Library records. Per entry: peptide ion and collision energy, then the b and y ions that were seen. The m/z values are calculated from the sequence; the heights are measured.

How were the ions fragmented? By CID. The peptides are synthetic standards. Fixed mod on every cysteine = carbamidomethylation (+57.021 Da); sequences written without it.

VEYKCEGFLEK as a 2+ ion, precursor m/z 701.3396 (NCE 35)
587.284, 100 [y9²⁺]
882.403, 41 [y7]
1173.561, 13 [y9]
1010.498, 12 [y8]
593.329, 11 [y5]
722.372, 8 [y6]
1255.566, 8 [b10]
1126.524, 6 [b9]
505.752, 5 [y8²⁺]
229.118, 4 [b2]
651.805, 4 [y10²⁺]
809.350, 4 [b6]
1013.440, 4 [b8]
276.155, 3 [y2]
389.239, 3 [y3]
392.182, 3 [b3]
680.307, 3 [b5]
536.308, 2 [y4]
866.371, 2 [b7]
520.277, 1 [b4]

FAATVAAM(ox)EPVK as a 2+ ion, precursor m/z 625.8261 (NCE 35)
761.386, 100 [y7]
472.277, 39 [y4]
690.349, 38 [y6]
860.455, 26 [y8]
490.266, 17 [b5]
961.502, 12 [y9]
561.303, 10 [b6]
1032.539, 9 [y10]
391.198, 7 [b4]
343.234, 6 [y3]
516.773, 6 [y10²⁺]
619.312, 6 [y5]
1104.539, 6 [b11]
219.113, 5 [b2]
290.150, 4 [b3]
779.376, 3 [b8]
908.418, 3 [b9]
430.731, 2 [y8²⁺]
1103.577, 2 [y11]
345.678, 1 [y6²⁺]
481.255, 1 [y9²⁺]

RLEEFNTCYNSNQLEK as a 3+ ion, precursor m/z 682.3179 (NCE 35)
949.921, 100 [b15²⁺]
664.290, 74 [b10²⁺]
832.416, 63 [y7]
995.479, 55 [y8]
718.373, 49 [y6]
445.722, 45 [b7²⁺]
885.399, 45 [b14²⁺]
707.806, 35 [b11²⁺]
789.389, 35 [b6]
828.857, 34 [b13²⁺]
631.341, 31 [y5]
517.298, 25 [y4]
607.269, 25 [b9²⁺]
1050.467, 25 [b8]
498.243, 23 [y8²⁺]
578.259, 22 [y9²⁺]
628.782, 22 [y10²⁺]
890.437, 22 [b7]
525.737, 18 [b8²⁺]
389.239, 14 [y3]
528.278, 12 [b4]
276.155, 11 [y2]
675.346, 11 [b5]
416.712, 9 [y7²⁺]
764.828, 9 [b12²⁺]
1155.510, 9 [y9]
1213.531, 9 [b9]
399.235, 5 [b3]
759.338, 5 [y12²⁺]
395.198, 3 [b6²⁺]
823.859, 3 [y13²⁺]
1256.558, 2 [y10]

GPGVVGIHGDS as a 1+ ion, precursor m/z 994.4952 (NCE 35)
889.453, 100 [b10]
717.404, 96 [b8]
840.421, 71 [y9]
585.263, 48 [y6]
415.157, 47 [y4]
684.331, 30 [y7]
774.426, 23 [b9]
783.400, 12 [y8]
580.345, 10 [b7]
937.474, 9 [y10]
528.241, 8 [y5]
467.261, 5 [b6]
410.240, 2 [b5]